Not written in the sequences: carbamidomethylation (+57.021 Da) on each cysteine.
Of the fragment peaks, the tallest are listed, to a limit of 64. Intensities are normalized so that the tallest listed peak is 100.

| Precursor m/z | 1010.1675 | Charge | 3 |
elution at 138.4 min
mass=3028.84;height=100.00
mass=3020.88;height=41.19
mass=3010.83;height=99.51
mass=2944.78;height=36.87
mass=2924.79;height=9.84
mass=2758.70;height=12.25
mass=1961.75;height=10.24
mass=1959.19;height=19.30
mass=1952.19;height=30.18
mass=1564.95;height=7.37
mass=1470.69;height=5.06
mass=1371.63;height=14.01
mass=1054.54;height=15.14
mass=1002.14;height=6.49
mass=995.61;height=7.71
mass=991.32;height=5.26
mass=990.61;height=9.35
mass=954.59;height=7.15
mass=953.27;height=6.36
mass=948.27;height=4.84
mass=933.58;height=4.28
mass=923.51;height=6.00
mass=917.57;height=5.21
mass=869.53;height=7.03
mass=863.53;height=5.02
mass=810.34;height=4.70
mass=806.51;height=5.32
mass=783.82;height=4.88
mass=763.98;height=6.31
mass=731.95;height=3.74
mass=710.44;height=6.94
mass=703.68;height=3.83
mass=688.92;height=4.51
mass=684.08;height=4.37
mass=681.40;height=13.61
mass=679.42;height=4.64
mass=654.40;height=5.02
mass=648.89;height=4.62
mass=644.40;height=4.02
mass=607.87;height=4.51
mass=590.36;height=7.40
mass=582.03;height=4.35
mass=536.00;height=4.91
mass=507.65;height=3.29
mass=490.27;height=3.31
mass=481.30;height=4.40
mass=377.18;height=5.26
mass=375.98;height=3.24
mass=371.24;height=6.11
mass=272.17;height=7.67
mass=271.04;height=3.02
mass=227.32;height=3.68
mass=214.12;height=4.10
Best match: [+43.0058]-AVYLGELSHDQDVVEYIMNQPNVVPR, 0.35
Measured neutral mass: 3027.481 Da
Fragment annotation: 1054.54 y9 | 1371.63 b12 | 681.40 y6 | 272.17 y2 | 371.24 y3 | 923.51 y8 | 377.18 b3 | 1470.69 b13 | 214.12 b2 | 490.27 b4

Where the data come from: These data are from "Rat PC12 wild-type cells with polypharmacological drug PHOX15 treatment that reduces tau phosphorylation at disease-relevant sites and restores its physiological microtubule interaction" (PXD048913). The sample was obtained from Rattus norvegicus. Proteolysis: trypsin. The mass spectrometer used for acquisition was Q Exactive.